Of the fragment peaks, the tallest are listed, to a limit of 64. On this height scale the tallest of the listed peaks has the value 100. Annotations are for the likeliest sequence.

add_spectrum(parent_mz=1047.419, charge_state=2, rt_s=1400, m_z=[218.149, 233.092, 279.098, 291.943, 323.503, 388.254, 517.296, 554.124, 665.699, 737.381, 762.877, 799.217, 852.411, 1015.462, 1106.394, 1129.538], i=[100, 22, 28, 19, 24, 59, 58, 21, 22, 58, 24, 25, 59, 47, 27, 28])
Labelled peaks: 218.15 = y2 +AK | 388.25 = y4 +GI | 517.30 = y5 +E | 737.38 = y7 +GY | 852.41 = y8 +D | 1015.46 = y9 +Y | 279.10 = b2 +YD
Likeliest peptide: YDNDNDNNNYDGYEGIAK
Probability: 0.90
Mods: none
Molecular formula: C87H120N24O37
Theoretical neutral mass: 2092.8246 Da
Intensity explained: 66%
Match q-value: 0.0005
Observed mass: 2092.823 Da
Order not shown by the fragments: Y1-D2, N3-N9, G12-Y13, G15-I16, A17-K18

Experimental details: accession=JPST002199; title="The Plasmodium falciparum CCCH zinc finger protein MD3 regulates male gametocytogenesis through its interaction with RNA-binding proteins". The study asks how the CCCH zinc finger protein MD3 controls male gametocyte development in Plasmodium falciparum. Proximity labelling (BioID) of MD3 in gametocytes, followed by mass spectrometry of the biotinylated proteins, was used to map its interaction network. Sample details: organism: Plasmodium falciparum. Proteins were cut into peptides with trypsin. Fragmentation used: HCD.